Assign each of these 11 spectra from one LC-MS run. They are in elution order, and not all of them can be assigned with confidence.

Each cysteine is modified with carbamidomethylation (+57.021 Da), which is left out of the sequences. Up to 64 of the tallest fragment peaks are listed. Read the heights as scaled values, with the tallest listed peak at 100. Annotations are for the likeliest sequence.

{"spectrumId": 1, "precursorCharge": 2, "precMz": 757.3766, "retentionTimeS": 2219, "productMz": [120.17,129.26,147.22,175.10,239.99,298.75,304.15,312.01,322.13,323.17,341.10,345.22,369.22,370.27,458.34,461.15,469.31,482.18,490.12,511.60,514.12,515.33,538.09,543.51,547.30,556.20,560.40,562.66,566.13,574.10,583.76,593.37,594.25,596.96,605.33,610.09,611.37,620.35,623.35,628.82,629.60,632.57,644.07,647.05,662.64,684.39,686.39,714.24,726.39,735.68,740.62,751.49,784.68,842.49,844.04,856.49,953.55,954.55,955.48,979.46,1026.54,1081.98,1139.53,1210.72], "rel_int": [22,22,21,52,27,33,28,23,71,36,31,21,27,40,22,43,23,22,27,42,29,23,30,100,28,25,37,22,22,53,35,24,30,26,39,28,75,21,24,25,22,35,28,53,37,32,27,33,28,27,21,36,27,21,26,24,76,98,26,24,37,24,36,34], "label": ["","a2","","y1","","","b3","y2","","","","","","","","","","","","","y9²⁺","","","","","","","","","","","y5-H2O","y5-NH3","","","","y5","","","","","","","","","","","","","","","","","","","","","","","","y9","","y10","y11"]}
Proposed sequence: GVM(+15.99)AIDQATGEIHR, probability 0.90
Formula: C62H104N20O22S
Precursor mass error: +2.1 ppm
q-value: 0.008
Protein's organism: Methylorubrum extorquens
Neutral mass: 1512.739 Da

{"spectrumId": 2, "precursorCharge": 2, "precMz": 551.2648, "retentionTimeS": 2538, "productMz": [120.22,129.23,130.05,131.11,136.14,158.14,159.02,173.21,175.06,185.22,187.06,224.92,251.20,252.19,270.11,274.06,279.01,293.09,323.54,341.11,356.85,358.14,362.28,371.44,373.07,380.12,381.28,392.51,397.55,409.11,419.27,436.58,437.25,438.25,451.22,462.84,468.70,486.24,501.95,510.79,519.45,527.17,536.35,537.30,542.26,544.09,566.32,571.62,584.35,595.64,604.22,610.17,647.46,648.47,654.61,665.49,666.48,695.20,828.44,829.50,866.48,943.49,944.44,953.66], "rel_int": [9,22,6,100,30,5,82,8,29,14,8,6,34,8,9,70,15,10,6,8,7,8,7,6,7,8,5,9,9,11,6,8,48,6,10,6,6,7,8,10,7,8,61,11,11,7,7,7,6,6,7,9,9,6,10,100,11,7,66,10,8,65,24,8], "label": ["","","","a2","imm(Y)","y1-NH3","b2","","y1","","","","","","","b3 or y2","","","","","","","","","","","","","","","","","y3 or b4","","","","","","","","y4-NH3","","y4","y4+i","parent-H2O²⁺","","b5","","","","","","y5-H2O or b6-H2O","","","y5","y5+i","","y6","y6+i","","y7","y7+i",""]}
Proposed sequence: SADYEVYVR, probability 0.99
Formula: C49H72N12O17
Precursor mass error: +1.1 ppm
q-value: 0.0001
Protein's organism: Methylorubrum extorquens
Neutral mass: 1100.515 Da

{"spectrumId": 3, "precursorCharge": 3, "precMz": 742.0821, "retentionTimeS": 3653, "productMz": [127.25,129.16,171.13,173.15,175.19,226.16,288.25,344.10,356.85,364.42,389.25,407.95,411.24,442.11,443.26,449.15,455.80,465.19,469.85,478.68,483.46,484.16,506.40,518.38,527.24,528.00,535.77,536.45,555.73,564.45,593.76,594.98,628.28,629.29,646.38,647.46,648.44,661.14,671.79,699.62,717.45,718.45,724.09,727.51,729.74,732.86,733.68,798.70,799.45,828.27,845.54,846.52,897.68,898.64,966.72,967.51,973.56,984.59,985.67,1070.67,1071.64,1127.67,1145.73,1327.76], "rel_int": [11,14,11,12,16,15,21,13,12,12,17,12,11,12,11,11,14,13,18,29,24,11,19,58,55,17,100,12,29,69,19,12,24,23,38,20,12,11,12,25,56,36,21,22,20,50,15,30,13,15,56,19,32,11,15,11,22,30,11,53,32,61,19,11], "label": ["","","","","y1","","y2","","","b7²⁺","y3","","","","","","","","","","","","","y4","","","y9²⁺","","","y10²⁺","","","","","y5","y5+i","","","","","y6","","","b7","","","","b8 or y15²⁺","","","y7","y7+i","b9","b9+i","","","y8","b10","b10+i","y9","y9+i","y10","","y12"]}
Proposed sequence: GKVTEIVAVSIGPQQAQETLR, probability 0.99
Formula: C96H166N28O32
Precursor mass error: +1.0 ppm
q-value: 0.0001
Neutral mass: 2223.224 Da

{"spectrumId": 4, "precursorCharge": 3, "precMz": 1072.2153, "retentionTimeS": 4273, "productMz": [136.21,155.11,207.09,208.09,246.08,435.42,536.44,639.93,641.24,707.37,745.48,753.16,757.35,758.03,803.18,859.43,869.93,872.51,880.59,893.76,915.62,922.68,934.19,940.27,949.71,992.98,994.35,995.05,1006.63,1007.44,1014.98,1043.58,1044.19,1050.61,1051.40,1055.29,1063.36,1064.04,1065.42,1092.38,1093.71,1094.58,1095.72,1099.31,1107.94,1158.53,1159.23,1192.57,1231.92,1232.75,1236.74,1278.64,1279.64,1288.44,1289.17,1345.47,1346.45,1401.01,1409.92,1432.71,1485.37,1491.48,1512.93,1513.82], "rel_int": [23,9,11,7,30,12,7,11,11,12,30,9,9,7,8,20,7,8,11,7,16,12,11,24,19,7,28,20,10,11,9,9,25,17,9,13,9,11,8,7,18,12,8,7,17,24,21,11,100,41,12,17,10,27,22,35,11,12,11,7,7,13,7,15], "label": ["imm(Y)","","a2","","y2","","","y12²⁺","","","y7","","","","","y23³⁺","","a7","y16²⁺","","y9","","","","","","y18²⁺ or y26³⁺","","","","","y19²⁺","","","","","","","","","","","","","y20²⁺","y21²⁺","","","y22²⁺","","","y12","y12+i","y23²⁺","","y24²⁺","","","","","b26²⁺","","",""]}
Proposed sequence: AYYQNIFTQVQVRPVEPEHGIPISSDAR, probability 0.90
Formula: C144H220N40O44
Precursor mass error: +1.0 ppm
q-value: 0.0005
Protein's organism: Methylorubrum extorquens
Neutral mass: 3213.624 Da

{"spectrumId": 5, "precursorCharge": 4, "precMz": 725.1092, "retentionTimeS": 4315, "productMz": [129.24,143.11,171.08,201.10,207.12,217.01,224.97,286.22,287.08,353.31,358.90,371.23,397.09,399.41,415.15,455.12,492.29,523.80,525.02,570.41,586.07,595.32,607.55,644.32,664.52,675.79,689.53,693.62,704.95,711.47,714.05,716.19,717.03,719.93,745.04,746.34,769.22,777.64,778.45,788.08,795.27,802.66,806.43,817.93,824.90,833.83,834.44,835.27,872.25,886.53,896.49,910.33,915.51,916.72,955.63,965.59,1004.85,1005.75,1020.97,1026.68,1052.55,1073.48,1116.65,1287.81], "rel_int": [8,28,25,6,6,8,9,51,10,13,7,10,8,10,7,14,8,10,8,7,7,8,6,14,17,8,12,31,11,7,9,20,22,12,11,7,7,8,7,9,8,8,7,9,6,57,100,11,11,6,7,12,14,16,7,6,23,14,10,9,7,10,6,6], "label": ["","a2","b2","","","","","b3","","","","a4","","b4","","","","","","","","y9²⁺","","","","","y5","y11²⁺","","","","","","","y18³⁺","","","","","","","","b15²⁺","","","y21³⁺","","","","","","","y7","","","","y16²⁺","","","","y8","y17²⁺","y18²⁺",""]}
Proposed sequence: GLDIPAVSHVFNFDVPHHPEDYVHR, probability 0.99
Formula: C133H189N37O37
Precursor mass error: +1.1 ppm
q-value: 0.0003
Neutral mass: 2896.408 Da

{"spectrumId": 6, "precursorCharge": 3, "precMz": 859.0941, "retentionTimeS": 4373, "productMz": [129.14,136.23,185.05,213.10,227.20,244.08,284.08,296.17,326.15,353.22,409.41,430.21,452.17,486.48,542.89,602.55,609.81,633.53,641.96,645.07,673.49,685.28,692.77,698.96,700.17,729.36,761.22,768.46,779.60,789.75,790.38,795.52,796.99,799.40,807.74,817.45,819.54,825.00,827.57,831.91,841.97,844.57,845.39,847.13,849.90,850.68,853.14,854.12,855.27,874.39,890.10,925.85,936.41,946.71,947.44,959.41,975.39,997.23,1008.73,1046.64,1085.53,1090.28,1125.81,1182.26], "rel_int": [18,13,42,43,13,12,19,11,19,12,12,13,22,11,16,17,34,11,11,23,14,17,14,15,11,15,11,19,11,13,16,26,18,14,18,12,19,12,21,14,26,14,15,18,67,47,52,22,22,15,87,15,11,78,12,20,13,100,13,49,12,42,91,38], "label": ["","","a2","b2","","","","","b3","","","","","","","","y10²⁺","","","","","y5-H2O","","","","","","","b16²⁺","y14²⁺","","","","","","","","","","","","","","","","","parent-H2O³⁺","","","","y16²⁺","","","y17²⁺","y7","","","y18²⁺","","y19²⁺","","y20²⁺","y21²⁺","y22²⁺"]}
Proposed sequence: VLIASVTLAETSGDAEADEWDRAR, probability 0.90
Formula: C109H175N31O41
Precursor mass error: +1.7 ppm
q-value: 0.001
Neutral mass: 2574.260 Da

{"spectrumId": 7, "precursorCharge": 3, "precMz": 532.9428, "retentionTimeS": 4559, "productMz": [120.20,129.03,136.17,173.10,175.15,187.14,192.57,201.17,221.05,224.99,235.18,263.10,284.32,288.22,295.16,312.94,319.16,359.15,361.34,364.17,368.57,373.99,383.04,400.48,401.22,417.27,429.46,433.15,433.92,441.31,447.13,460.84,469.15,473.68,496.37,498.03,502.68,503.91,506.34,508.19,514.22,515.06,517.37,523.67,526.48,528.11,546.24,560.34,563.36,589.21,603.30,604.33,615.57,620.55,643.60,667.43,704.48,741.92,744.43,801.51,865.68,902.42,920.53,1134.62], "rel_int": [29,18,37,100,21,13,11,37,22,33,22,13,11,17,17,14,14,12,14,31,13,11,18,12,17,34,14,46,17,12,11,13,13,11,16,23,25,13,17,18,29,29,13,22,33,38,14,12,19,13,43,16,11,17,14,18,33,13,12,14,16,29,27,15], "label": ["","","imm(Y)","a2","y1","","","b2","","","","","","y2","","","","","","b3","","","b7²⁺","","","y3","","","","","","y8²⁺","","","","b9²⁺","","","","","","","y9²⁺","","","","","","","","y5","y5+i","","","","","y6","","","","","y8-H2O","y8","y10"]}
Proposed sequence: SLYVTLSETADELR, probability 0.99
Formula: C69H113N17O26
Precursor mass error: +1.4 ppm
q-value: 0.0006
Neutral mass: 1595.807 Da

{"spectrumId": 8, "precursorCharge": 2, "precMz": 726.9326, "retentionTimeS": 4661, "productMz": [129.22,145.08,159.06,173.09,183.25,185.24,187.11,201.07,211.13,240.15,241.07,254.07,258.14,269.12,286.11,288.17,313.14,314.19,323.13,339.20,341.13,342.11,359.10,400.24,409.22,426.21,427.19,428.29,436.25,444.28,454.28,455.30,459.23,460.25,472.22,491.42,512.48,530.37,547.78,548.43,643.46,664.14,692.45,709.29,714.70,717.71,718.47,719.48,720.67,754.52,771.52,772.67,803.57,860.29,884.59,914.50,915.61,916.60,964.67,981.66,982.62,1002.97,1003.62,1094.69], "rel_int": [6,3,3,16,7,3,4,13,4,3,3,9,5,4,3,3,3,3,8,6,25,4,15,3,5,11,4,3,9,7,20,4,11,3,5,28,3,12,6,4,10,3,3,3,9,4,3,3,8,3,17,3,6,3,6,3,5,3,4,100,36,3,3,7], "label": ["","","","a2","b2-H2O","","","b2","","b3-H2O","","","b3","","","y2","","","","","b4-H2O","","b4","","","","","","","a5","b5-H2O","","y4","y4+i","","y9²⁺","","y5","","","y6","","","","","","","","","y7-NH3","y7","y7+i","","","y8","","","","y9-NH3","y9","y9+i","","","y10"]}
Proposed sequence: SLGTLPIQLAGNIR, probability 0.99
Formula: C64H113N19O19
Precursor mass error: +3.2 ppm
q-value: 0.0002
Neutral mass: 1451.851 Da

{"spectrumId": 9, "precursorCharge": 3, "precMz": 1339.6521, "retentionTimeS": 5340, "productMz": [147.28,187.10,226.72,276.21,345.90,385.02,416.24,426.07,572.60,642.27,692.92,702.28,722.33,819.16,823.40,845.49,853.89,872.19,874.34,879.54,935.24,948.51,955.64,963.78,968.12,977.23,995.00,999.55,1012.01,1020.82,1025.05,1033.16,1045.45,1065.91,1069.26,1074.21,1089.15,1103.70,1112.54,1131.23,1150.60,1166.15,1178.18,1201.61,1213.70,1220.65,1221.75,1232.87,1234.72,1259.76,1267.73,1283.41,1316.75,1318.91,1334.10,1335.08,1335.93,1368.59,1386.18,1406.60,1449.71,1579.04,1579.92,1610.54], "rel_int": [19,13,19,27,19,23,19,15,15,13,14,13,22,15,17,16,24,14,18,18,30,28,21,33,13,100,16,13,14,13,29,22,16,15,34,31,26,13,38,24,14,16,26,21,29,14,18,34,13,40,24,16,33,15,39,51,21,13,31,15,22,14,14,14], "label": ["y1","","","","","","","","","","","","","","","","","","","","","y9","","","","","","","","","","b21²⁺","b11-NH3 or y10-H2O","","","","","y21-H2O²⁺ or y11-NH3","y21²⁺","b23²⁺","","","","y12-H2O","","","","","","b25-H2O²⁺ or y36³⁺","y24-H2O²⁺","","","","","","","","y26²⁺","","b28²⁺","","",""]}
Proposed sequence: VAANYGGNDEAANAFKAETGIPVFKFDVGDLASCEAGIK, probability 0.60
Neutral mass: 4015.934 Da

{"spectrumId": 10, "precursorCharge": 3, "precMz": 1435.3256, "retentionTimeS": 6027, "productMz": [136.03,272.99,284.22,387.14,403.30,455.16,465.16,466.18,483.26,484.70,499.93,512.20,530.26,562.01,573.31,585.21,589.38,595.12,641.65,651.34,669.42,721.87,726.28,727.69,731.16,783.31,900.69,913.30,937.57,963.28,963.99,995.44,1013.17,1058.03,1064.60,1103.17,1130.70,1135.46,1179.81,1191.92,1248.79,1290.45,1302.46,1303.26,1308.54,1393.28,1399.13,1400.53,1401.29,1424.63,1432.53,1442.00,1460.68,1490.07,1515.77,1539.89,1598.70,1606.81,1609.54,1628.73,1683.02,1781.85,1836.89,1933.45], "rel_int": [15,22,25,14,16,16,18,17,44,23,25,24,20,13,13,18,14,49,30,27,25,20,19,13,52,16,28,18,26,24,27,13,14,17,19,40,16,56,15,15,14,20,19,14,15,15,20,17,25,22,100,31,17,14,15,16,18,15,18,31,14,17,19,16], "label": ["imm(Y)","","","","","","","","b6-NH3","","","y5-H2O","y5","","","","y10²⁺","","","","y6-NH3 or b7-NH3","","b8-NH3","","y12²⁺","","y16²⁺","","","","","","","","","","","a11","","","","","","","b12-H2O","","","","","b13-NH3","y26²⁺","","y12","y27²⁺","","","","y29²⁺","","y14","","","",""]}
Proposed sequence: IGGGTNWGWYAYDPGTNLIYFGTGNPAPWNETM(+15.99)RPGDNK, probability 0.60
Neutral mass: 4302.955 Da

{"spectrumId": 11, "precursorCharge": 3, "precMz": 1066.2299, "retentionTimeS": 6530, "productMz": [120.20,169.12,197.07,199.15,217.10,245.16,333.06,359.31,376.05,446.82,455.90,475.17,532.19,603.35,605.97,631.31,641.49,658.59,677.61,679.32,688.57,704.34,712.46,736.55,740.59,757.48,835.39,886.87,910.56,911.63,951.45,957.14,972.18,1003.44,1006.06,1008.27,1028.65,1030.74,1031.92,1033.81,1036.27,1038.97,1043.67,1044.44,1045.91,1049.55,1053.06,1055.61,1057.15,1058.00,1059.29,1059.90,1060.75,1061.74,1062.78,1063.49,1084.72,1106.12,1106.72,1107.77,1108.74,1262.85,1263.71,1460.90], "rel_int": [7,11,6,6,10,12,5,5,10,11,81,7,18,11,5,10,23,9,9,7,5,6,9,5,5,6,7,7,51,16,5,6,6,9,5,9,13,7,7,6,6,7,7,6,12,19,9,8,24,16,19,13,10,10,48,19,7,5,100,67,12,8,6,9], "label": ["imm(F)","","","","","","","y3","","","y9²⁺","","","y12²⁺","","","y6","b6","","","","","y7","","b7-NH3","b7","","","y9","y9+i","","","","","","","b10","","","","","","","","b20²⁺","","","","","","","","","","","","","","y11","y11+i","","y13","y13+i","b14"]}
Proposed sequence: LSDQTLVEAADIGFPFMVGVPVPTAPNAIAR, probability 0.90
Formula: C145H230N36O43S
Precursor mass error: +1.3 ppm
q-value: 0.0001
Protein's organism: Methylorubrum extorquens
Neutral mass: 3195.668 Da

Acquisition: Taxonomy: Methylorubrum extorquens PA1. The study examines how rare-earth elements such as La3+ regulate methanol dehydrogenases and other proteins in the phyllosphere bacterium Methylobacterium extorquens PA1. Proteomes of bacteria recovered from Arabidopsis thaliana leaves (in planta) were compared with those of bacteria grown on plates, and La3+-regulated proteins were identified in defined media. Conditions of this sample: strain: PA1; material: bacterial cells; setting: in planta (Arabidopsis thaliana phyllosphere). The peptides result from digestion with trypsin. Instrument: Orbitrap Fusion, HCD. Fragment tolerance: 0.5 m/z.